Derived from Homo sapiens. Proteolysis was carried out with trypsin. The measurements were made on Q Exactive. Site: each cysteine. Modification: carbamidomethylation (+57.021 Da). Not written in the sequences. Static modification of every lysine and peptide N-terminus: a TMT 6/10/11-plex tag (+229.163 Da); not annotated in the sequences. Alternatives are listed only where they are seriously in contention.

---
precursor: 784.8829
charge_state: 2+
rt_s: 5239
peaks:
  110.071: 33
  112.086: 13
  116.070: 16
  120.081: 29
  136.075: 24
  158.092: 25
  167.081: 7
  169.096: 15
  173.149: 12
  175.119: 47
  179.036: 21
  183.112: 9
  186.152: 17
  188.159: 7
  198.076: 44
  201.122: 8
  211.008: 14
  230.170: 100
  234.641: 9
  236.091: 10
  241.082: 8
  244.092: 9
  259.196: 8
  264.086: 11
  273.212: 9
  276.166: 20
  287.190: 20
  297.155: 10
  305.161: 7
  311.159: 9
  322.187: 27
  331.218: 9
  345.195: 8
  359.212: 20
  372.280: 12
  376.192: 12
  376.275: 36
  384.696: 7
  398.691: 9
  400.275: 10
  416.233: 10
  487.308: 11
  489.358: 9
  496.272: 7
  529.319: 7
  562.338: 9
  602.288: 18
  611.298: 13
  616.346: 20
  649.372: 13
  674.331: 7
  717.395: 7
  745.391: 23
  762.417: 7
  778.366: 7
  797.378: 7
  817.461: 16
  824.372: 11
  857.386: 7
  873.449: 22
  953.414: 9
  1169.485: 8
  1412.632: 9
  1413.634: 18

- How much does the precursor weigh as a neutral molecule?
  1567.751 Da, calculated as (m/z − 1.00728) × 2.

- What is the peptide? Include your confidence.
  GISQ[Deamidated]EQMNEFR
Match confidence: 99%

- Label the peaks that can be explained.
  112.086 -> immonium R-NH3; 120.081 -> immonium F; 158.092 -> y1-NH3; 175.119 -> y1; 230.170 -> whole tag; 259.196 -> a1; 287.190 -> b1; 305.161 -> y2-NH3; 322.187 -> y2; 372.280 -> a2; 400.275 -> b2; 487.308 -> b3; 616.346 -> b4; 717.395 -> a5; 745.391 -> b5; 824.372 -> y6; 873.449 -> b6; 953.414 -> y7; 1169.485 -> y9

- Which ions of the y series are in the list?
  y1, y2, y6, y7 and y9.